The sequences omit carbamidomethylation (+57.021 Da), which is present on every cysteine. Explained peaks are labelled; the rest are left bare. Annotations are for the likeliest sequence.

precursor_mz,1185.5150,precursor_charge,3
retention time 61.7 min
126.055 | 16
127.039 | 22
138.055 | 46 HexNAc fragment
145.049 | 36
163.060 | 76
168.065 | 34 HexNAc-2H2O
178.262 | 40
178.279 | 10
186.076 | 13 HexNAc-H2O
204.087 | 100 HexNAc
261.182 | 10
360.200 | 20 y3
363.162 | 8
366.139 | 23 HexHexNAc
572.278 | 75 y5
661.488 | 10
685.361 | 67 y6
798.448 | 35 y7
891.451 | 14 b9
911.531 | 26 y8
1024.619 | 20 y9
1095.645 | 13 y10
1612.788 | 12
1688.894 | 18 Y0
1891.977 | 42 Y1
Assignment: YTGN[Glycan:HexNAc2Hex9]ASALLILPDQGR picked at isotope +1
Probability correct: 90%
Modified residues: an N-glycan of composition HexNAc2Hex9 on N4
Monoisotopic mass: 3552.5235 Da
Intensity explained: 69%
Backbone bonds with an ion: 7 of 15
Protein match: Serine protease inhibitor A3K (Serpina3k, P07759)
Residues: 267-282
Species: Mus musculus
Observed mass: 3553.523 Da (M+1 peak)

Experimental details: The sample was prepared from Mus musculus. Recorded for this sample: material: liver; time: adult; extract: 80S ribosome (monosome) proteins. enzyme=trypsin. MS instrument: Orbitrap Fusion Lumos | fragmentation: HCD.